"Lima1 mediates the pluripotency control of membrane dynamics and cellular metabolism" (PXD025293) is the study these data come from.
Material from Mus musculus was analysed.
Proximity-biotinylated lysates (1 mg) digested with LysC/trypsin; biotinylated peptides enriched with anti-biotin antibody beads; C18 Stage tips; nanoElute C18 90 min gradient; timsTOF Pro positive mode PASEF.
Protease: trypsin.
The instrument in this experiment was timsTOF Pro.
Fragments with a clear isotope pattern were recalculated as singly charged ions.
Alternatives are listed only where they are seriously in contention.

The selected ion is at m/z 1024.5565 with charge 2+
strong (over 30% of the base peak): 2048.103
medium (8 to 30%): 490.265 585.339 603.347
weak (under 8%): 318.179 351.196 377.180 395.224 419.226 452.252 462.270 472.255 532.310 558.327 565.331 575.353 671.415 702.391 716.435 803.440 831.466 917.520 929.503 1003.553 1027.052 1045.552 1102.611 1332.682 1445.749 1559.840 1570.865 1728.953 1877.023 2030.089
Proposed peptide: ATFGLILDDVSLTHLTFGK, probability 0.99
Theoretical neutral mass: 2047.0990 Da; Residues whose order the peaks leave open: A1-F3, S11-L12, F17-K19
Interpreted peaks: y3 (351.20), y4 (452.25), y5 (565.33), y6 (702.39), y7 (803.44), y9 (1003.55), y10 (1102.61), y12 (1332.68), y13 (1445.75), y16 (1728.95), b4 (377.18), b5 (490.27), b6 (603.35), b7 (716.44), b8 (831.47), b10 (1045.55), y17-H2O++ (929.50), b5-H2O (472.26), b6-H2O (585.34), a5 (462.27), a6 (575.35), precursor (2048.10), FGL internal (318.18), TFGL internal (419.23)